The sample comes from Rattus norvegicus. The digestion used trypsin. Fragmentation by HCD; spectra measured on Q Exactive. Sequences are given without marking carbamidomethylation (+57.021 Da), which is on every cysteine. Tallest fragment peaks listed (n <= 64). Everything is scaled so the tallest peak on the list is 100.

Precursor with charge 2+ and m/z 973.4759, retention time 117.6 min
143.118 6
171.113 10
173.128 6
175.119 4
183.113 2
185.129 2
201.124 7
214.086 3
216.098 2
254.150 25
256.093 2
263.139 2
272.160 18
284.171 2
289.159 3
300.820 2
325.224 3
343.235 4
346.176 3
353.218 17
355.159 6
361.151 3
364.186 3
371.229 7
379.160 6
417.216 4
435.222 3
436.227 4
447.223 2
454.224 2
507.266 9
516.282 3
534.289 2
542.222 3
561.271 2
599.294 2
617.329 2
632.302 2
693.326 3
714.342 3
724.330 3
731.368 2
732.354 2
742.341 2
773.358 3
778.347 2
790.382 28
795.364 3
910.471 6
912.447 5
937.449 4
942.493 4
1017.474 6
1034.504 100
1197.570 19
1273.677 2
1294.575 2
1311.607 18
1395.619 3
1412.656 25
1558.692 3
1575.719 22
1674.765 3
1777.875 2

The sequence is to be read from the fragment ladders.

The precursor has m/z 973.4759 and charge 2+, which gives a neutral mass of 1944.937 Da.

y ions read from the C-terminal end; the starting point is water plus a proton (19.018):
y1 175.119: +156.101 = R
y2 289.159: +114.040 = N
y3 436.227: +147.068 = F
y4 507.266: +71.039 = A
y? 693.326: +186.060 = a gap that may be W, or A + D, or E + G (this step gives no order)
y? 790.382: +97.056 = P
y? 937.449: +147.067 = F
y? 1034.504: +97.055 = P
y? 1197.570: +163.066 = Y
y? 1311.607: +114.037 = N
y? 1412.656: +101.049 = T
y? 1575.719: +163.063 = Y
The whole peptide (MH+) lies 370.23 above the last y ion, matching unidentified residues

We read the b series from the N-terminus, starting from a proton (1.007):
b2 171.113: +170.106 = a gap that may be A + V, or G + L/I (this step gives no order)
b3 272.160: +101.047 = T
b4 371.229: +99.069 = V
b5 534.289: +163.060 = Y
b? 912.447: +378.158 = unidentified residues

Result: (170.106 Da)TVYTNYPFP(186.060 Da)AFNR, incomplete where a mass is shown.

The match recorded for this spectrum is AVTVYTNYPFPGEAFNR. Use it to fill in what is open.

170.106 = AV (calculated 170.106)
186.060 = GE (calculated 186.064)
Its calculated mass is 1944.937 Da, and the precursor gives 1944.937.

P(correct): 99%
Assigned peaks:
* 143.118 = a2
* 171.113 = b2
* 173.128 = int(VT-CO)
* 175.119 = y1
* 183.113 = int(VT-H2O)
* 201.124 = int(VT)
* 216.098 = int(TN)
* 254.150 = b3-H2O
* 263.139 = int(VY)
* 272.160 = b3
* 289.159 = y2
* 343.235 = a4
* 346.176 = int(TVY-H2O)
* 353.218 = b4-H2O
* 355.159 = int(PGEA)
* 361.151 = int(YTN-H2O)
* 364.186 = int(TVY)
* 371.229 = b4
* 379.160 = int(YTN)
* 436.227 = y3
* 507.266 = y4
* 516.282 = b5-H2O
* 534.289 = b5
* 542.222 = int(YTNY)
* 599.294 = y10++
* 617.329 = b6-H2O
* 693.326 = y6
* 731.368 = b7-H2O
* 732.354 = b7-NH3
* 773.358 = y7-NH3
* 790.382 = y7
* 912.447 = b8
* 937.449 = y8
* 1017.474 = y9-NH3
* 1034.504 = y9
* 1197.570 = y10
* 1294.575 = y11-NH3
* 1311.607 = y11
* 1395.619 = y12-NH3
* 1412.656 = y12
* 1558.692 = y13-NH3
* 1575.719 = y13